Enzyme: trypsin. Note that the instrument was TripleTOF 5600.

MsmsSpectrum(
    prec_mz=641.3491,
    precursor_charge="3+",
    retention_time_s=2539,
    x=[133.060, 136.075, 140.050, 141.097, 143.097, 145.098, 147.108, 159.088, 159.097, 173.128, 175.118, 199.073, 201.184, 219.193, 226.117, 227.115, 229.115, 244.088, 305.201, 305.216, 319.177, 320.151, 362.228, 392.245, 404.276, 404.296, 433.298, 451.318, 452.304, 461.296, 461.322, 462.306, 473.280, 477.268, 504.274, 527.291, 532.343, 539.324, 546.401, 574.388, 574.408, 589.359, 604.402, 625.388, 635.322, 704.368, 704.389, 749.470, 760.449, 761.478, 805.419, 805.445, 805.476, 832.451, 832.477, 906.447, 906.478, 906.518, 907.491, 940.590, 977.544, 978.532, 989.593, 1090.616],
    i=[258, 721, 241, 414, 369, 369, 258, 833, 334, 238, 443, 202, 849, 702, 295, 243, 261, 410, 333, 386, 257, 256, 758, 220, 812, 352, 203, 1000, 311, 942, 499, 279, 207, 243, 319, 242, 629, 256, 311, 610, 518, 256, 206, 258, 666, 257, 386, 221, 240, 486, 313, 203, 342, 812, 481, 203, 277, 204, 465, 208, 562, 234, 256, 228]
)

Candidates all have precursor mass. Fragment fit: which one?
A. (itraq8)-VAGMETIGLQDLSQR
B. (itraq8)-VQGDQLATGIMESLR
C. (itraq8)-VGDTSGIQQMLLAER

Answer: B ((itraq8)-VQGDQLATGIMESLR). Matched fragment ions of the b and y series: 3 for A, 10 for B and 3 for C.

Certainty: firm, 99%
Annotation: 404.276 b1; 832.451 b5; 635.322 y5; 532.343 b2; 175.118 y1; 704.389 b4; 504.274 y4; 805.419 y7; 906.478 y8; 589.359 b3